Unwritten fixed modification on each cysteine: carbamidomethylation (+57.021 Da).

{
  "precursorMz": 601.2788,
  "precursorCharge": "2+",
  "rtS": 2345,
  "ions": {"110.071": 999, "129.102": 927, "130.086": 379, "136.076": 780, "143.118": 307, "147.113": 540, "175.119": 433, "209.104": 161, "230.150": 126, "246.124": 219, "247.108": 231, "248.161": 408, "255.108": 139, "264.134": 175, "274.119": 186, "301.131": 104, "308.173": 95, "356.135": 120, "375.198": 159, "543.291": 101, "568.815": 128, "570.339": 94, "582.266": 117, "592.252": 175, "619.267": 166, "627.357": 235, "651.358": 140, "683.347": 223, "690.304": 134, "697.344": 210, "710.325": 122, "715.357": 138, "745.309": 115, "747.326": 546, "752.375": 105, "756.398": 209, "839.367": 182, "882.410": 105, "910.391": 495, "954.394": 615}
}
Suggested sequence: DRYFQEDTK
P(correct): 99%
Next best: -
Chemical formula: C52H76N14O19
Monoisotopic mass: 1200.5411 Da
Bond coverage: 5 of 8
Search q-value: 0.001
Neutral mass: 1200.543 Da
Order not fixed by the main ion series: D1-F4
Fragment ions: y1-H2O at 129.10, y1-NH3 at 130.09, imm Y at 136.08, y1 at 147.11, y2-H2O at 230.15, y2 at 248.16, b2-NH3 at 255.11, b4 at 582.27, b5 at 710.33, b6 at 839.37, b7 at 954.39

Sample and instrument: For digestion, trypsin was used. The instrument was Orbitrap Exploris 480, and the fragmentation method was HCD.